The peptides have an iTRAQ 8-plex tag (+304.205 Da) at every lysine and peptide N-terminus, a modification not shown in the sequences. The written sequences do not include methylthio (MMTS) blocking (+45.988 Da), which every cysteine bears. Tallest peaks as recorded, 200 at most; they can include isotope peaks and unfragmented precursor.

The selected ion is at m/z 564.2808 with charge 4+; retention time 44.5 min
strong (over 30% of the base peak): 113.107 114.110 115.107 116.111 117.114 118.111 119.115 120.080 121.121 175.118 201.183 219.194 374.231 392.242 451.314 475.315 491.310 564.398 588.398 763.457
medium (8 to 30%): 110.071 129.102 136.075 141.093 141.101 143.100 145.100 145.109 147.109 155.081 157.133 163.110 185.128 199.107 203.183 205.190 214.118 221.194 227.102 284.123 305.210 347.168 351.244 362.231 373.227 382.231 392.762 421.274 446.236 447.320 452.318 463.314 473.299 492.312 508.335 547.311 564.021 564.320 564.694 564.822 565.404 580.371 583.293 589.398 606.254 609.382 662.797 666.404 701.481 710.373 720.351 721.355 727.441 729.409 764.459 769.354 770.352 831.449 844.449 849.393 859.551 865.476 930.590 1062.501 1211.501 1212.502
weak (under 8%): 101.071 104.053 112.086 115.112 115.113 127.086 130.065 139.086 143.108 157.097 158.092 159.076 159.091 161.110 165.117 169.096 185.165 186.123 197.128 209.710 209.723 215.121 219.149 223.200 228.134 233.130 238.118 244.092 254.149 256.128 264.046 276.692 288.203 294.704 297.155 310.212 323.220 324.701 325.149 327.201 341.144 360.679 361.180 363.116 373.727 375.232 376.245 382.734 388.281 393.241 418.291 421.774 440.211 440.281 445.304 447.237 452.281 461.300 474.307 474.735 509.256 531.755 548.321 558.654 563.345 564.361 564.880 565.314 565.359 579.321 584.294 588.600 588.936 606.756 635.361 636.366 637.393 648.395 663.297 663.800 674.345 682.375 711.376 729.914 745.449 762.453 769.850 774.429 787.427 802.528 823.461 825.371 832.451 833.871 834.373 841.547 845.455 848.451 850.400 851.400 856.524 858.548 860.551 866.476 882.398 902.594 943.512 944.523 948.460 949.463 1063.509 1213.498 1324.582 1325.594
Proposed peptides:
1. SVPEGGVICNVEHHVGDR (confidence 99%)
Modifications: only the fixed ones | Chemical formula: C87[13C]7H152N29[15N]O30S2 | Precursor mass error: +0.2 ppm | Share of listed intensity explained: 41% | Bond coverage: 16 of 17 | From protein: Ribosomal protein L2 C-terminal domain-containing protein (CFC21_052694, A0A9R1GT35) | Species: Triticum aestivum | Observed mass: 2253.094 Da | Order not shown by the fragments: G16-D17
Peak identities: 110.071 [immonium H] | 112.086 [immonium R-NH3] | 113.107 [reporter] | 114.110 [reporter] | 115.107 [reporter] | 115.112 [reporter] | 115.113 [reporter] | 116.111 [reporter] | 117.114 [reporter] | 118.111 [reporter] | 119.115 [reporter] | 121.121 [reporter] | 158.092 [y1-NH3] | 175.118 [y1] | 214.118 [internal GGV] | 244.092 [internal EGG] | 284.123 [internal PEG] | 305.210 [tag ion] | 327.201 [internal GGVI] | 341.144 [internal PEGG] | 347.168 [y3] | 360.679 [y6^2] | 361.180 [y6^2 M+1] | 363.116 [internal CNV] | 392.242 [b1] | 393.241 [b1 M+1] | 440.211 [internal PEGGV] | 446.236 [y4] | 447.237 [y4 M+1] | 463.314 [a2] | 473.299 [b2-H2O] | 474.735 [y8^2] | 491.310 [b2] | 492.312 [b2 M+1] | 531.755 [y9^2] | 583.293 [y5] | 584.294 [y5 M+1] | 588.600 [y16^3] | 588.936 [y16^3 M+1] | 606.254 [y10^2] | 606.756 [y10^2 M+1] | 662.797 [y11^2] | 663.297 [y11^2 M+1] | 663.800 [y11^2 M+2] | 720.351 [y6] | 721.355 [y6 M+1] | 769.354 [y14^2] | 769.850 [y14^2 M+1] | 770.352 [y14^2 M+2] | 774.429 [b5] | 831.449 [b6] | 832.451 [b6 M+1] | 833.871 [y15^2] | 834.373 [y15^2 M+1] | 849.393 [y7] | 850.400 [y7 M+1] | 851.400 [y7 M+2] | 882.398 [y16^2] | 948.460 [y8] | 949.463 [y8 M+1] | 1062.501 [y9] | 1063.509 [y9 M+1] | 1211.501 [y10] | 1212.502 [y10 M+1] | 1213.498 [y10 M+2] | 1324.582 [y11] | 1325.594 [y11 M+1]

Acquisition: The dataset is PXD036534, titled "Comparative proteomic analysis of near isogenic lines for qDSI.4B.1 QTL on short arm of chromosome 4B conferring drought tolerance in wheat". Biological source: Triticum aestivum. Sample conditions: strain: near-isogenic line pair qDSI.4B.1-8; material: flag leaf; time: 7 days after anthesis; fraction: 8. Protein digestion was performed with trypsin. The data come from Q Exactive HF.